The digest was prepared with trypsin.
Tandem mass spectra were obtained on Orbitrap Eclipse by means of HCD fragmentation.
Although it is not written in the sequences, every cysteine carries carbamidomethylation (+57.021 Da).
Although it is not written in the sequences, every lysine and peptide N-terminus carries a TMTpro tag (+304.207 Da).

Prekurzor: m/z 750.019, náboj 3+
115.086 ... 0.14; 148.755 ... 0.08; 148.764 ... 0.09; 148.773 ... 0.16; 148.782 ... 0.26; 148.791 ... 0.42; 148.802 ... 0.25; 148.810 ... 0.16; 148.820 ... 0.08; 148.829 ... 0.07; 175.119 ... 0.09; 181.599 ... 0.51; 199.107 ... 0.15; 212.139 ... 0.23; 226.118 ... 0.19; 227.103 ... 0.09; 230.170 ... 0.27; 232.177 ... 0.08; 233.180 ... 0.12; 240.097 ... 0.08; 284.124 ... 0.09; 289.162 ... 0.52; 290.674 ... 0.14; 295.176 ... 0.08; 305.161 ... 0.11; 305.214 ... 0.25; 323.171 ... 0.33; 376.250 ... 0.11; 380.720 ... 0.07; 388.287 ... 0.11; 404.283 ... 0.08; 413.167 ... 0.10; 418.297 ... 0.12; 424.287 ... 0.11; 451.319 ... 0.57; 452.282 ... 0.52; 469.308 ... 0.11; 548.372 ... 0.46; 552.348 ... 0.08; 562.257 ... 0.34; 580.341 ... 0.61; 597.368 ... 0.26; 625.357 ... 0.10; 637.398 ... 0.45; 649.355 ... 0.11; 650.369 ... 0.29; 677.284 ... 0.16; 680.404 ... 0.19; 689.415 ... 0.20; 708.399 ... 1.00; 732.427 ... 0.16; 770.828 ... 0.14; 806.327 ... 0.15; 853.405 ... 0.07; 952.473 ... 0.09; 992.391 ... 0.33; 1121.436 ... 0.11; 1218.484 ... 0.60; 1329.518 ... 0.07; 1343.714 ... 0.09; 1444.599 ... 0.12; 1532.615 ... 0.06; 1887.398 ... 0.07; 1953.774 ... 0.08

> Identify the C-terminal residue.
Arginine (R).

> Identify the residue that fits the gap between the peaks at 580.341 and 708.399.
Gap of 128.058 observed, consistent with residue mass 128.059 for glutamine (Q).

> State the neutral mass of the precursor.
2247.035 Da, which is the difference m/z − 1.00728 multiplied by 3.

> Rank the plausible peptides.
FQQPPQPEGEEDASDGGR
Match probability: 0.99
Alternatives: none close

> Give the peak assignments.
mz,ion
175.119,y1
289.162,y3
562.257,y6
677.284,y7
806.327,y8
992.391,y10
1121.436,y11
1218.484,y12
770.828,y15^2
452.282,b1
580.341,b2
708.399,b3
1329.518,y13-NH3
424.287,a1
552.348,a2
680.404,a3
284.124,internal-PEG
323.171,internal-QPP
413.167,internal-PEGE
305.214,cleaved tag

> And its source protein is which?
RNA cytosine C(5)-methyltransferase NSUN2 (Nsun2, Q1HFZ0), residues 10 to 27.